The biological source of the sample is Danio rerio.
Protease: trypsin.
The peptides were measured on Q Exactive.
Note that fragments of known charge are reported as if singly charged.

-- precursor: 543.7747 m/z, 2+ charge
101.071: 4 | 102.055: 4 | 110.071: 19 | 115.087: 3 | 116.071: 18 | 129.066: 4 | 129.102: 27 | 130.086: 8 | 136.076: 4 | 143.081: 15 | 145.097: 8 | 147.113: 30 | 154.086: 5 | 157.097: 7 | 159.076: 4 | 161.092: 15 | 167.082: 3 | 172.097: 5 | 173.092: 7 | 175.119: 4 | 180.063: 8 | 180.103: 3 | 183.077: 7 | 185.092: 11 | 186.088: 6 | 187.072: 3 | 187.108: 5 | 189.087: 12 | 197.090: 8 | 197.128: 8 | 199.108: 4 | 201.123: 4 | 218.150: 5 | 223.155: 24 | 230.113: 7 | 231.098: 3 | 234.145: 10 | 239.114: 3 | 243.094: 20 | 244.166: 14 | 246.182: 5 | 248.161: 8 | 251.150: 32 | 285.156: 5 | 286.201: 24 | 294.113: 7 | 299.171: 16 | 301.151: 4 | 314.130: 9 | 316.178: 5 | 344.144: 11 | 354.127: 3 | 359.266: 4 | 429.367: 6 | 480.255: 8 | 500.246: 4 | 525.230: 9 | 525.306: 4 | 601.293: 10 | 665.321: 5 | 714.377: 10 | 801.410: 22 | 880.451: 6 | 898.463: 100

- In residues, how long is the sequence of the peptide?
  Its length is 10 residues.

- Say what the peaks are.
  898.463 (y8) | 147.113 (y1) | 129.102 (y1-H2O) | 801.410 (y7) | 110.071 (immonium H) | 161.092 (a2) | 189.087 (b2) | 234.145 (y2) | 601.293 (y5) | 714.377 (y6) | 130.086 (y1-NH3) | 880.451 (y8-H2O) | 665.321 (int PSITHE) | 102.055 (immonium E) | 301.151 (y5²⁺) | 500.246 (y4)

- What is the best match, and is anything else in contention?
  STPSITHESK (99%)

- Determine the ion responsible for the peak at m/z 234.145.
  m/z 234.145 is due to y2, that is, the last 2 residues (SK), charge 1+.